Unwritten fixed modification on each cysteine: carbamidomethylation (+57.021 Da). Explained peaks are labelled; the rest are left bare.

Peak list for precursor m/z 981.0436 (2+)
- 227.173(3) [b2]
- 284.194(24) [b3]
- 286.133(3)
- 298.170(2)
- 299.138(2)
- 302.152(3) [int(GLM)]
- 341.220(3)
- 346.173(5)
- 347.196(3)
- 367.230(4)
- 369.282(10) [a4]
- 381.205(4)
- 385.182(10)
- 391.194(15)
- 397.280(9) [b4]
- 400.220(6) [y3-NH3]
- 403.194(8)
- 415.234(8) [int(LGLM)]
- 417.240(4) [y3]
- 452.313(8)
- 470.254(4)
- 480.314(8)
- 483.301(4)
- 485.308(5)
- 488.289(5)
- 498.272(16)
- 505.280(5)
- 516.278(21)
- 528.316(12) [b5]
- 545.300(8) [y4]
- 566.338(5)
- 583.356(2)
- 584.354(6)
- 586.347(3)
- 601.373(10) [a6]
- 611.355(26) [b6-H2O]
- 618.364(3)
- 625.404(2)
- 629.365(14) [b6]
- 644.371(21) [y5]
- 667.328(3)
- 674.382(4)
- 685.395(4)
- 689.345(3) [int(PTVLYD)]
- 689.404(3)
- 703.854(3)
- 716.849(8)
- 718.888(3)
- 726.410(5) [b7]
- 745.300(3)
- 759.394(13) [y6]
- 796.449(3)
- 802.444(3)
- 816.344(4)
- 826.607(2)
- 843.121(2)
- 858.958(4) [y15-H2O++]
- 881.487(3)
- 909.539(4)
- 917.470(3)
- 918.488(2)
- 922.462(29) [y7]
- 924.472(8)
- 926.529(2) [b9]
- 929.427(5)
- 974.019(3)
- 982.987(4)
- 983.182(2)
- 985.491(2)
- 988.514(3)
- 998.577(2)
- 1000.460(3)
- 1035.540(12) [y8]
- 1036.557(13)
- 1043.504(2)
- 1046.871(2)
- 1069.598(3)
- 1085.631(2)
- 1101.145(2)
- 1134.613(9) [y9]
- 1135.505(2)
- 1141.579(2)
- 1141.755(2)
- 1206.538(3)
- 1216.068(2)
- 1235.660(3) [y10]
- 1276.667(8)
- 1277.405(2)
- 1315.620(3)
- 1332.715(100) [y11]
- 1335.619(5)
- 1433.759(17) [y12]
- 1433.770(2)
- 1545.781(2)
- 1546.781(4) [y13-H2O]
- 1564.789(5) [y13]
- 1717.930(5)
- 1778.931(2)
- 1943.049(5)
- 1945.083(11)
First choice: ILGLMTPTVLYDVQELR
Probability: 99%
PTMs: none | Formula: C89H149N21O26S | Mass error: +1.2 ppm | Matched intensity: 53% | Bonds covered: 13 of 16 | Neutral mass: 1960.073 Da | Termini: one end was not made by the enzyme | Stretches of unproven order: E15-R17

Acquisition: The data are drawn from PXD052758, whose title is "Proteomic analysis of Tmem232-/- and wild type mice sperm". Sample source (organism): Mus musculus. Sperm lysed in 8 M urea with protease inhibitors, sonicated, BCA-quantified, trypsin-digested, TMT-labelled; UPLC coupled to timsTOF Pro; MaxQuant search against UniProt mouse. Experimental condition: material: sperm from caudal epididymis; time: 8 weeks old; multiplexed genotypes: Tmem232 knockout and wild type. Digestion of the proteins employed trypsin. The data come from timsTOF Pro. Note that fragments of known charge are reported as if singly charged.